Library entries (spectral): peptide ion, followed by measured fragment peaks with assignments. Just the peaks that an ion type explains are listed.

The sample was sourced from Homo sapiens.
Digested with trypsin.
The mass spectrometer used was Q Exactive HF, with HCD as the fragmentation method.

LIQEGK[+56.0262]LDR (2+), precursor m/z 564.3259
84.05 11 imm. E-H2O
86.10 100 imm. L/I
101.07 20 imm. Q
175.12 31 y1
199.18 83 a2
227.18 18 b2
242.15 19 int. IQ
258.11 5 int. QE
290.15 13 y2
355.23 17 b3
371.19 5 int. IQE
403.23 18 y3
442.24 45 y7-H2O^2+
451.24 5 y7^2+
587.35 5 y4
644.38 41 y5
773.42 52 y6
883.47 12 y7-H2O
884.45 28 y7-NH3
901.48 86 y7
1014.56 6 y8
Match probability: 90%